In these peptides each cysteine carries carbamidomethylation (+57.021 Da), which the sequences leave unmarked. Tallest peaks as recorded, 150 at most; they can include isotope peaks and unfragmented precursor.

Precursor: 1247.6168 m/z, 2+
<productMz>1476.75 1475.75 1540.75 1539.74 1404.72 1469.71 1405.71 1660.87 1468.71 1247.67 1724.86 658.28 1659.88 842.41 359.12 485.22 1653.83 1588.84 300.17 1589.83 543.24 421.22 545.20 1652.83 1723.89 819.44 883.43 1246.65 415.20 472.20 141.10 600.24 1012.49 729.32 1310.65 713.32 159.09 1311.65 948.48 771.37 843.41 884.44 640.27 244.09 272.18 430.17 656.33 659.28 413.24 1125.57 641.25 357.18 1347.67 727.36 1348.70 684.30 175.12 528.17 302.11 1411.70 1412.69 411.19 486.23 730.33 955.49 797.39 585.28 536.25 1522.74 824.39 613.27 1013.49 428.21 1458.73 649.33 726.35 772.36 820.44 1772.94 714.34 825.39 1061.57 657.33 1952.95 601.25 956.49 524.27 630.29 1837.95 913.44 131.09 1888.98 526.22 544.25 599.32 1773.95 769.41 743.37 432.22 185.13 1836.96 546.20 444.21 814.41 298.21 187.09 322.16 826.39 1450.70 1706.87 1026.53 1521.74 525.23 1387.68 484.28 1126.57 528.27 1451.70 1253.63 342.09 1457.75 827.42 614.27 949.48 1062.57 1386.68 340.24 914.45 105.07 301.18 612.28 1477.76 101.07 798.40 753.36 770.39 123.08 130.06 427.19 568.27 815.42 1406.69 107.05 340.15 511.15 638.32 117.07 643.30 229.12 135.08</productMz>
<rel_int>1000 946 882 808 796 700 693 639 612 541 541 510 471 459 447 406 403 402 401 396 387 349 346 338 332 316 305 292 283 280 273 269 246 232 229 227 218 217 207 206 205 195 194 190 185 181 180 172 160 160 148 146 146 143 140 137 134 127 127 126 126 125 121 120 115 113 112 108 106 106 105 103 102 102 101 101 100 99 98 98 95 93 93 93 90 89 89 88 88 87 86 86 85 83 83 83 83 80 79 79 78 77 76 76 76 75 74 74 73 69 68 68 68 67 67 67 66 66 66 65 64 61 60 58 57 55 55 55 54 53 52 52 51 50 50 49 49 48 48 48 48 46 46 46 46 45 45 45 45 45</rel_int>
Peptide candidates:
1. LWDQDIAIAGTGQIEGLLDYM(+15.99)R (confident, 99%)
Precursor error: -0.8 ppm; Share of listed intensity explained: 72%; Cleavages seen: 18 of 21; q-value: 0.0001; Protein match: Cytochrome b-c1 complex subunit 1, mitochondrial (COR1, P07256); Organism: Saccharomyces cerevisiae; Precursor neutral mass: 2493.219 Da
Peak annotations: 101.07 imm(Q), 159.09 imm(W), 175.12 y1, 272.18 a2, 298.21 int. IAI, 300.17 b2, 301.18 b2 iso1, 322.16 y2, 357.18 int. QDI, 359.12 int. DQD, 413.24 int. DIAI, 415.20 b3, 421.22 y3-CH4SO, 428.21 int. QDIA, 430.17 int. WDQ, 485.22 y3, 526.22 b4-NH3, 536.25 y4-CH4SO, 545.20 int. WDQD, 600.24 y4, 630.29 a5, 640.27 b5-H2O, 641.25 b5-NH3, 649.33 y5-CH4SO, 658.28 b5, 659.28 b5 iso1, 713.32 y5, 726.35 y13-NH3(2+), 743.37 a6, 753.36 b6-H2O, 771.37 b6, 772.36 b6 iso1, 814.41 a7, 815.42 a7 iso1, 819.44 y7-CH4SO, 820.44 y7-CH4SO iso1, 824.39 b7-H2O, 825.39 b7-H2O iso1, 826.39 b7-H2O iso2, 842.41 b7, 843.41 b7 iso1, 883.43 y7, 948.48 y8-CH4SO, 949.48 y8-CH4SO iso1, 955.49 b8, 956.49 b8 iso1, 1012.49 y8, 1013.49 y8 iso1, 1026.53 b9, 1125.57 y9, 1126.57 y9 iso1, 1246.65 y11-CH4SO, 1253.63 y10, 1310.65 y11, 1311.65 y11 iso1, 1404.72 y13-CH4SO, 1405.71 y13-CH4SO iso1, 1411.70 y12, 1450.70 y13-H2O, 1451.70 y13-H2O iso1, 1468.71 y13, 1469.71 y13 iso1, 1475.75 y14-CH4SO, 1476.75 y14-CH4SO iso1, 1477.76 y14-CH4SO iso2, 1521.74 y14-H2O, 1522.74 y14-NH3, 1539.74 y14, 1540.75 y14 iso1, 1588.84 y15-CH4SO, 1589.83 y15-CH4SO iso1, 1652.83 y15, 1653.83 y15 iso1, 1659.88 y16-CH4SO, 1660.87 y16-CH4SO iso1, 1706.87 y16-NH3, 1723.89 y16, 1836.96 y17, 1837.95 y17 iso1

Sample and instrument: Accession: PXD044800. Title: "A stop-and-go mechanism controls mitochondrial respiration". Sample origin: Saccharomyces cerevisiae. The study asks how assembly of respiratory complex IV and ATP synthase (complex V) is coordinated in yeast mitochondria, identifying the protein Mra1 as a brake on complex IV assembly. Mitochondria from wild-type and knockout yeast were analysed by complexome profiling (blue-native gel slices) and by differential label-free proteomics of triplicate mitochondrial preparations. The sample: material: mitochondria. The digestion used trypsin. Data were collected on Orbitrap Exploris 480.